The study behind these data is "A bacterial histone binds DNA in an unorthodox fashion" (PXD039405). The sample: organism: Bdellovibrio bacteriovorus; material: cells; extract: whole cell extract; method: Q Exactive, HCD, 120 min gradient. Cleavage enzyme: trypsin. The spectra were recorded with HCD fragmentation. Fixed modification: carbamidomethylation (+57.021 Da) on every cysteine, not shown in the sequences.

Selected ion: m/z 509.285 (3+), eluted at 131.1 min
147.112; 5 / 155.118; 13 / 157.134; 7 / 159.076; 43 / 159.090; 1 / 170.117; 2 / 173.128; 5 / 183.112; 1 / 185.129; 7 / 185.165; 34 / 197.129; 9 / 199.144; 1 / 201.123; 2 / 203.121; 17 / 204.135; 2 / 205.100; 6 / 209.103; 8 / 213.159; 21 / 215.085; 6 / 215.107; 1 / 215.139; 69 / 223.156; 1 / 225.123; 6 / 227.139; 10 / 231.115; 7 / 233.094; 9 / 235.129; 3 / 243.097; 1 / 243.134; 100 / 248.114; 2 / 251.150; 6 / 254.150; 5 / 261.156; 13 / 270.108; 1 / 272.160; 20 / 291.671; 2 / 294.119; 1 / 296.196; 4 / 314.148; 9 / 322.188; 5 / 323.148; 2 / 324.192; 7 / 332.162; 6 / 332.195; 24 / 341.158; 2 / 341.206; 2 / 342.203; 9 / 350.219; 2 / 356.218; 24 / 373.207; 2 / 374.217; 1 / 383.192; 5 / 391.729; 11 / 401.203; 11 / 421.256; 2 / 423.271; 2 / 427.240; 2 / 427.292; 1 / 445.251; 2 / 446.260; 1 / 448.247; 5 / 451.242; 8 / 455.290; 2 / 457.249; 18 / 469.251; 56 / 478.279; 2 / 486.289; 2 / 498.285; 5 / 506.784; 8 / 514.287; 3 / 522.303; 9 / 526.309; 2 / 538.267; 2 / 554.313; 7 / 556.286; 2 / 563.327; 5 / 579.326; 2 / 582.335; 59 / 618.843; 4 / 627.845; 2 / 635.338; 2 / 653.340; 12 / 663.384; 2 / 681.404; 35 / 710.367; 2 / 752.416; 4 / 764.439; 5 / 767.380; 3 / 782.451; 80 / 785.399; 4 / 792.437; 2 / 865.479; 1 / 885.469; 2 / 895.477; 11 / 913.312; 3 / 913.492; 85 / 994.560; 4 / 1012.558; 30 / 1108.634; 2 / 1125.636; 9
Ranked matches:
  SALEIVMTVLHAGGK (confidence 50%)
  SALELVMTVLHAGGK (confidence 50%)
Neutral mass: 1524.833 Da
Fragment annotation, taking the likeliest candidate:
147.11  y1
157.13  internal AL-CO
159.08  b2
173.13  internal TV-CO
183.11  internal TV-H2O
185.13  internal AL
185.17  internal IV-CO
201.12  internal TV
203.12  internal VM-CO
204.14  y2
205.10  internal MT-CO
209.10  internal HA
213.16  internal IV
215.09  internal MT-H2O
215.14  internal LE-CO
223.16  internal LH-CO
225.12  internal LE-H2O
231.12  internal VM
233.09  internal MT
235.13  y5(2+)
243.13  internal LE
251.15  internal LH
254.15  b3-H2O
261.16  y3
272.16  b3
291.67  y6(2+)
322.19  internal LHA
323.15  internal HAGG
324.19  internal EIV-H2O
332.16  internal VMT
332.20  y4
341.21  y7(2+)
342.20  internal EIV
350.22  internal VLH
356.22  internal LEI
373.21  a4
383.19  b4-H2O
391.73  y8(2+)
401.20  b4
421.26  internal VLHA
445.25  internal IVMT
448.25  y9-H2O(2+)
457.25  y9(2+)
469.25  y5
486.29  a5
506.78  y10(2+)
514.29  b5
563.33  y11(2+)
582.34  y6
618.84  y12-H2O(2+)
627.85  y12(2+)
681.40  y7
764.44  y8-H2O
782.45  y8
895.48  y9-H2O
913.49  y9
1012.56  y10
1125.64  y11